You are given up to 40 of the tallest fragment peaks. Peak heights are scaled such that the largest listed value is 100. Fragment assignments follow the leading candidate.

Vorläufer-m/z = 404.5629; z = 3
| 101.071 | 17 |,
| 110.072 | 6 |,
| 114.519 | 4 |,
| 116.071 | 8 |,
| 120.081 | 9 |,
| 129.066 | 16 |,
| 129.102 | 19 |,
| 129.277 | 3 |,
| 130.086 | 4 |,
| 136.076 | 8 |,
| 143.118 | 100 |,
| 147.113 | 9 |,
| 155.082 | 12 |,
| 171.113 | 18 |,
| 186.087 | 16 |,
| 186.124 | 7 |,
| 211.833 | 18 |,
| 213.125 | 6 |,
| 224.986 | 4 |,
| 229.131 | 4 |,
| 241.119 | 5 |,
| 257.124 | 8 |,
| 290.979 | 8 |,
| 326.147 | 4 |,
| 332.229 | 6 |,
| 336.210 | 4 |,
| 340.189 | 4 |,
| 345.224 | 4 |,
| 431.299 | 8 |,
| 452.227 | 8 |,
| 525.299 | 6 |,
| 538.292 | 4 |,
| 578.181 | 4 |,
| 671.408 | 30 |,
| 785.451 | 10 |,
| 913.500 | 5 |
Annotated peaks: {"y1 +K": 147.113, "y3 +GK": 332.229, "y4 +V": 431.299, "y6 +PE[+14.0157]": 671.408, "y6^2": 336.210, "y7 +N": 785.451, "b2 +GL": 171.113, "y1-H2O": 129.102, "y1-NH3": 130.086, "a2": 143.118, "GA-CO internal": 101.071, "GA internal": 129.066, "AN internal": 186.087, "GK internal": 186.124, "PE[+14.0157]-CO internal": 213.125, "PE[+14.0157] internal": 241.119, "GAGA internal": 257.124, "PE[+14.0157]V internal": 340.189}
Top hit: GLGAGANPE[+14.0157]VGKK 90%
Modified residues: methylation on E9; Chemical formula: C52H90N16O17; Calculated monoisotopic mass: 1210.6670 Da; Precursor error: -0.1 ppm; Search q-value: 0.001; Precursor neutral mass: 1210.667 Da; Order not shown by the fragments: G1-L2, G3-A6, P8-E9, G11-K12

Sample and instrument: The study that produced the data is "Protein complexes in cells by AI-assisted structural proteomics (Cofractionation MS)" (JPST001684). Taxonomy: Bacillus subtilis subsp. subtilis str. 168. Sample details: strain: 168. Cleavage enzyme: trypsin. The instrument was Q Exactive.